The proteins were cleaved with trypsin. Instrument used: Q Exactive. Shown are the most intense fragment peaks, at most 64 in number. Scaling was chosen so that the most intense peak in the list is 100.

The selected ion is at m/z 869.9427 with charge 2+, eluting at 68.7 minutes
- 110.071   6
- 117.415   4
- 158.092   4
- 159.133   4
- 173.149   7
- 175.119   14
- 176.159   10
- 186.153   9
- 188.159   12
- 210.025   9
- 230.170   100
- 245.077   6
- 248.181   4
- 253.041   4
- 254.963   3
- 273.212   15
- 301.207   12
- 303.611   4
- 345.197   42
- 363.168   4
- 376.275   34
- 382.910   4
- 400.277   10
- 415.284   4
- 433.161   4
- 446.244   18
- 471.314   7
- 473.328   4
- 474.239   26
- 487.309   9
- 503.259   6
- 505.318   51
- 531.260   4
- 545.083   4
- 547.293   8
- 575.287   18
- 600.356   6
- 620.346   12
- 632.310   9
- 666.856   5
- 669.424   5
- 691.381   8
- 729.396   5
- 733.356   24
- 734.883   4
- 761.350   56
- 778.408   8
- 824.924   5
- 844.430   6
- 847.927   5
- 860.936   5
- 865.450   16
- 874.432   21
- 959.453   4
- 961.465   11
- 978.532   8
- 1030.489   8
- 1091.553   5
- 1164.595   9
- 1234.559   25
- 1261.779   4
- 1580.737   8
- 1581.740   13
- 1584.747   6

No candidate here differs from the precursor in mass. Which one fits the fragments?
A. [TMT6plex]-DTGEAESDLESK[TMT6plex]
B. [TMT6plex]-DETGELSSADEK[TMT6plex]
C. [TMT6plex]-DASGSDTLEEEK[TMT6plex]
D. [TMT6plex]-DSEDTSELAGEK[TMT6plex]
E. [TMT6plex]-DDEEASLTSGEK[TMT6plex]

B, which is [TMT6plex]-DETGELSSADEK[TMT6plex]. Matched b and y ion counts: 5 for A, 16 for B, 5 for C, 4 for D and 4 for E.

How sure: very strong, 99%
Peak annotations: intact tag 230.170, b5 761.350, y2 505.318, b1 345.197, y1 376.275, b2 474.239, b10 1234.559, a5 733.356, b6 874.432, b3 575.287, a2 446.244, y6 865.450, y3 620.346, b7 961.465, b4 632.310, y9 1164.595, y2-H2O 487.309, b8-H2O 1030.489, y4 691.381, y7 978.532, y5 778.408, a3 547.293, int. DE 245.077, prec-H2O^2 860.936